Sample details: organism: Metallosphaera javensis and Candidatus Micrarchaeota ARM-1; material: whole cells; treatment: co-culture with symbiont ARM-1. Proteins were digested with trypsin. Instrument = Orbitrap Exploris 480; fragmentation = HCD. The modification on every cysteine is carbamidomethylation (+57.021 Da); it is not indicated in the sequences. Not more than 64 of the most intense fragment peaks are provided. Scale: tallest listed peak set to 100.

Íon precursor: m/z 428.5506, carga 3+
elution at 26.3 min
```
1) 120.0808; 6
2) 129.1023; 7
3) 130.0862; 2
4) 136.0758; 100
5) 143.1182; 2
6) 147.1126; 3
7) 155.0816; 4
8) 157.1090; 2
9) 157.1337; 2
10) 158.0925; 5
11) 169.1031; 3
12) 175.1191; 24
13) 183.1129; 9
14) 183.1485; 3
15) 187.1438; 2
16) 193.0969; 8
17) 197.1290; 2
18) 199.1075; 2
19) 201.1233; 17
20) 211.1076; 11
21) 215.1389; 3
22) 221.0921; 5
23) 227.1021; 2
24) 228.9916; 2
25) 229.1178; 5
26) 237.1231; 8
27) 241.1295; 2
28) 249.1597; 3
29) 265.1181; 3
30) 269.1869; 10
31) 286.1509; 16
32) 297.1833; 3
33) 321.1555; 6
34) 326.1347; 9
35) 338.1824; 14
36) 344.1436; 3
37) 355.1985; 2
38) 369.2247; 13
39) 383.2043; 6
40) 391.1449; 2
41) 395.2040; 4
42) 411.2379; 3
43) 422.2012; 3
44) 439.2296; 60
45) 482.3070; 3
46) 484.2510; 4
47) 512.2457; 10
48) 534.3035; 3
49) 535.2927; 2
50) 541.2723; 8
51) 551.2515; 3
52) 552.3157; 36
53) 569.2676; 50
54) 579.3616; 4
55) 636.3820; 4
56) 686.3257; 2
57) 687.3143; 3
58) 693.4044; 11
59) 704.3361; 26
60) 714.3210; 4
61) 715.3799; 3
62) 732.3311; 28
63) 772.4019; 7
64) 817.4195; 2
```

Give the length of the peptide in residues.
It contains 10 residues.

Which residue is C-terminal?
Residue: arginine (R).

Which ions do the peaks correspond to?
175.1191 y1, 338.1824 y2, 439.2296 y3, 552.3157 y4, 715.3799 y5, 772.4019 y6, 286.1509 b2, 383.2043 b3, 512.2457 b4, 569.2676 b5, 732.3311 b6, 157.1090 y1-18, 158.0925 y1-17, 321.1555 y2-17, 422.2012 y3-17, 534.3035 y4-18, 535.2927 y4-17, 714.3210 b6-18, 484.2510 a4, 541.2723 a5, 704.3361 a6, 187.1438 int(IT-28), 193.0969 int(GY-28), 197.1290 int(IT-18), 199.1075 int(EP-28), 215.1389 int(IT), 221.0921 int(GY), 227.1021 int(EP), 237.1231 int(TY-28), 265.1181 int(TY), 136.0758 imm Y

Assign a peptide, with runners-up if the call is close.
REPEGYITYR - high

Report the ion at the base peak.
At m/z 136.0758 the ion is imm Y, which denotes the immonium ion of tyrosine.

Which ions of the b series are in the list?
b2, b3, b4, b5 and b6.